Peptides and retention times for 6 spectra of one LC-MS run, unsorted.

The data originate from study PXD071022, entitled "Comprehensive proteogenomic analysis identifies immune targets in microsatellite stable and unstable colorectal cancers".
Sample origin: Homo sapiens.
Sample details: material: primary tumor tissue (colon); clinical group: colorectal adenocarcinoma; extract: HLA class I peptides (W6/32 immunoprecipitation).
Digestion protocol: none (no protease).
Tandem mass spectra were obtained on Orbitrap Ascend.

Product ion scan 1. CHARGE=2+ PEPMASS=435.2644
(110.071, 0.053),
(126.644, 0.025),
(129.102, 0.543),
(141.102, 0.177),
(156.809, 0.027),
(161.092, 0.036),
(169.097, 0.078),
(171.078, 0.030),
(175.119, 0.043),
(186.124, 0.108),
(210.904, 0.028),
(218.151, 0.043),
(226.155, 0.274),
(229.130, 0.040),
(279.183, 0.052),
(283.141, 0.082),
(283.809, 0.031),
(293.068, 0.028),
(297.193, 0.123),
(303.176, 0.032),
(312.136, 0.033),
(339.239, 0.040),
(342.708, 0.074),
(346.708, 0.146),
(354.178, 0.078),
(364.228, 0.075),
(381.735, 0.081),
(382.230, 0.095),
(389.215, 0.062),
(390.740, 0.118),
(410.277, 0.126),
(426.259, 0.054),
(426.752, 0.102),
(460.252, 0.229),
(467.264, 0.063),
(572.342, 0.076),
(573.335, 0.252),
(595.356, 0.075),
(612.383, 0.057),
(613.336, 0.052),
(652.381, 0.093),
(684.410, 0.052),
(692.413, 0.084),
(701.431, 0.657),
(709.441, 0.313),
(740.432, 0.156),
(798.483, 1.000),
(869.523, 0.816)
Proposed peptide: APKIANGKA
P(correct): 99%
Alternative assignments: nothing close
Fragment matches:
218.15	y2
389.22	y4
460.25	y5
573.34	y6
701.43	y7
798.48	y8
169.10	b2
297.19	b3
410.28	b4
595.36	b6
652.38	b7
390.74	b8²⁺
684.41	y7-NH3
342.71	y7-NH3²⁺
279.18	b3-H2O
381.74	b8-H2O²⁺
382.23	b8-NH3²⁺
141.10	a2
426.26	prec-H2O²⁺
426.75	prec-NH3²⁺
869.52	prec
186.12	int(GK)
226.16	int(PK)
339.24	int(PKI)
Recorded at 13.0 min

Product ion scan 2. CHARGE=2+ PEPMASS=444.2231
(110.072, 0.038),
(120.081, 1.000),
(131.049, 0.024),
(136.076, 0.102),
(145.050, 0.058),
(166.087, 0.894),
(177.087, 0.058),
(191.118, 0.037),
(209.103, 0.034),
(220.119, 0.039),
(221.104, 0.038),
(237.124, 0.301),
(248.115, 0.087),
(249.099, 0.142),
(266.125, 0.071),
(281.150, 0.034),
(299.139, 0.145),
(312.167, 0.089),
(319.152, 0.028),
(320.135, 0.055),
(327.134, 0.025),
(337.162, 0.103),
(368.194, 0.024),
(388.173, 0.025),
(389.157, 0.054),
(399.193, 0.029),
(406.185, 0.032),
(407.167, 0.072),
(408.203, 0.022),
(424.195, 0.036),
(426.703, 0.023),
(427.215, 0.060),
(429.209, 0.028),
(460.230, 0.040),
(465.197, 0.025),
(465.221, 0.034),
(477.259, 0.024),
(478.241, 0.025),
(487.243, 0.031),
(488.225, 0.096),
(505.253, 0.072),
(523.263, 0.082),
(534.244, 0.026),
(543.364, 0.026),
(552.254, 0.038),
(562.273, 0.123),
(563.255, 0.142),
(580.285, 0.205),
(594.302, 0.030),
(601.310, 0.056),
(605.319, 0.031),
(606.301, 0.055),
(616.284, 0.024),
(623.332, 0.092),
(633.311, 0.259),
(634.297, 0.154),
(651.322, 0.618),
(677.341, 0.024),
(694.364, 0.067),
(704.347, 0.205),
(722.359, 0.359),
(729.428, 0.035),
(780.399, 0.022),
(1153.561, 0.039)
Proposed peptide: QHASVGAAF
P(correct): 99%
Alternative assignments: nothing close
Fragment matches:
166.09	y1
237.12	y2
266.13	b2
337.16	b3
424.20	b4
523.26	b5
580.29	b6
651.32	b7
722.36	b8
248.12	b2-H2O
249.10	b2-NH3
319.15	b3-H2O
320.14	b3-NH3
406.19	b4-H2O
407.17	b4-NH3
505.25	b5-H2O
562.27	b6-H2O
563.26	b6-NH3
633.31	b7-H2O
634.30	b7-NH3
704.35	b8-H2O
694.36	a8
209.10	int(HA)
110.07	immonium H
120.08	immonium F
Recorded at 42.4 min

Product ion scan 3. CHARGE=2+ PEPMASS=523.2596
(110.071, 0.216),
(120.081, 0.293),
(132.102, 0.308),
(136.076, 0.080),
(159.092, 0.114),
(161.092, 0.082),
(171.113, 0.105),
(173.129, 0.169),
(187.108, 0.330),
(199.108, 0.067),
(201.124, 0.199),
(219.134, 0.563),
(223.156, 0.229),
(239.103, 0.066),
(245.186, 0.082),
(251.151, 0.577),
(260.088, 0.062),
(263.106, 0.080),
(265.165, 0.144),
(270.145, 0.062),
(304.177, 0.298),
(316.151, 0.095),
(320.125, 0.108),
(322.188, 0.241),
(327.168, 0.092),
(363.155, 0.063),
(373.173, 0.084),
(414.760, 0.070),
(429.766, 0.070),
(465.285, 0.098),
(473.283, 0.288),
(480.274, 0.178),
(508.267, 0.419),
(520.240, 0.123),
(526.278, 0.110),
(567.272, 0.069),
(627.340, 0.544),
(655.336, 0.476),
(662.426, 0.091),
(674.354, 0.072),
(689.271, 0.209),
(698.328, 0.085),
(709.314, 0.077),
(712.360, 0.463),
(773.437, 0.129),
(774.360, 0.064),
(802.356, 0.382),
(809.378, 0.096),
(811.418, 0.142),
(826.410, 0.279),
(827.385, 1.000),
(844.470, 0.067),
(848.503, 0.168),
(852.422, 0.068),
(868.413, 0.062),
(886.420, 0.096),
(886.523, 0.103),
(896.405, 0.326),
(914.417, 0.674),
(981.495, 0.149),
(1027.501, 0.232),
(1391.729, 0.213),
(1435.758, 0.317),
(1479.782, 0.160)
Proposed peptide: HLAWFGDSL
P(correct): 99%
Alternative assignments: nothing close
Fragment matches:
132.10	y1
219.13	y2
251.15	b2
322.19	b3
508.27	b4
655.34	b5
712.36	b6
827.39	b7
914.42	b8
201.12	y2-H2O
316.15	y3-H2O
373.17	y4-H2O
520.24	y5-H2O
304.18	b3-H2O
809.38	b7-H2O
896.41	b8-H2O
223.16	a2
480.27	a4
627.34	a5
886.42	a8
260.09	int(GDS)
320.13	int(FGD)
110.07	immonium H
120.08	immonium F
159.09	immonium W
Probable second peptide in the scan: TPWFKIIAA/2 at m/z 523.81, with y2 161.09, b2 199.11, y6 662.43, b6 773.44, y7 848.50, b7 886.52
Recorded at 105.2 min

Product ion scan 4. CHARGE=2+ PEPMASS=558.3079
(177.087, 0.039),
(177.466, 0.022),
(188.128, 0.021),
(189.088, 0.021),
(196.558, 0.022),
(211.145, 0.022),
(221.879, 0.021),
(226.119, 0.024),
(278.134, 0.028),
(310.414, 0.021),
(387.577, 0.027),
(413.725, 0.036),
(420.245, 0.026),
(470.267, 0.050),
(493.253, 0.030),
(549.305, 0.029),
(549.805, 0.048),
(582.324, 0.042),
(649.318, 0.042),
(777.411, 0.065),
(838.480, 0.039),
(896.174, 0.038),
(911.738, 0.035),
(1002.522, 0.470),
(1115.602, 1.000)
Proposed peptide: LPQKDQKTSA
P(correct): 99%
Alternative assignments: nothing close
Fragment matches:
177.09	y2
278.13	y3
649.32	y6
777.41	y7
1002.52	y9
211.15	b2
582.32	b5
838.48	b7
470.27	b8²⁺
493.25	y9-NH3²⁺
549.31	prec-H2O²⁺
1115.60	prec
Recorded at 10.4 min

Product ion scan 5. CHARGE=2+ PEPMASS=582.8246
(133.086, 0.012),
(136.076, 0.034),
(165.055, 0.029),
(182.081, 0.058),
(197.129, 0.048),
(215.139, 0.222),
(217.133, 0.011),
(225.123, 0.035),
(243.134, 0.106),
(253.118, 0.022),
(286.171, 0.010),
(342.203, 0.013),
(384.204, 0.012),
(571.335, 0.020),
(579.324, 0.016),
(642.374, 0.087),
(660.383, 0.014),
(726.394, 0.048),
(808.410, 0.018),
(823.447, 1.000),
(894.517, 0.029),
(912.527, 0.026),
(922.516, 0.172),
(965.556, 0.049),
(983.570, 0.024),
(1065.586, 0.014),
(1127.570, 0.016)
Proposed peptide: EIVPFRVAAY
P(correct): 99%
Alternative assignments: nothing close
Fragment matches:
182.08	y1
253.12	y2
579.32	y5
726.39	y6
823.45	y7
922.52	y8
243.13	b2
342.20	b3
912.53	b8
983.57	b9
225.12	b2-H2O
894.52	b8-H2O
965.56	b9-H2O
215.14	a2
197.13	int(VP)
571.34	int(PFRVA)
642.37	int(PFRVAA)
136.08	immonium Y
Recorded at 89.7 min

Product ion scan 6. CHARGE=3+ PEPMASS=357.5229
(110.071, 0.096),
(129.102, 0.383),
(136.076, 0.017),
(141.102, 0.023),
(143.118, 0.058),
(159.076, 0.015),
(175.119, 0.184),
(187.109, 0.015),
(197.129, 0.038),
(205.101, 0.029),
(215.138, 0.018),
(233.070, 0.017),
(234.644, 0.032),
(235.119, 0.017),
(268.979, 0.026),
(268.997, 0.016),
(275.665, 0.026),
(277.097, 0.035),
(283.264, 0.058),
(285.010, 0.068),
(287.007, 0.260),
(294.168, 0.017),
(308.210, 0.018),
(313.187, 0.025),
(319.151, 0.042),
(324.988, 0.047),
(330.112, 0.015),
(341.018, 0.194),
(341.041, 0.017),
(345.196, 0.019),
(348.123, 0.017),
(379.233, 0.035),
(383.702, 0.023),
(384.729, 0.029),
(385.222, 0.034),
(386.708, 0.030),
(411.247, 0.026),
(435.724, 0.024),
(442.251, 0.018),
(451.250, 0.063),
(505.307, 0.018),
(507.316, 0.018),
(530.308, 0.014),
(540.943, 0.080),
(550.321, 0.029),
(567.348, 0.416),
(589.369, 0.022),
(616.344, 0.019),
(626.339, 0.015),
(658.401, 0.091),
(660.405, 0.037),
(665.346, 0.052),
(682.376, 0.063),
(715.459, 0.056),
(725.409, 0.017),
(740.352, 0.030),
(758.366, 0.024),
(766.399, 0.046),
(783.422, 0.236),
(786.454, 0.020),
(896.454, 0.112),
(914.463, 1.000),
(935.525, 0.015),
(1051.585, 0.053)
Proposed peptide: GVMTDVHRR
P(correct): 99%
Alternative assignments: nothing close
Fragment matches:
175.12	y1
234.64	y3²⁺
567.35	y4
682.38	y5
783.42	y6
914.46	y7
451.25	y3-NH3
550.32	y4-NH3
275.67	y4-NH3²⁺
665.35	y5-NH3
766.40	y6-NH3
383.70	y6-NH3²⁺
129.10	a2
294.17	int(HR)
330.11	int(MTD-H2O)
348.12	int(MTD)
110.07	immonium H
Recorded at 19.8 min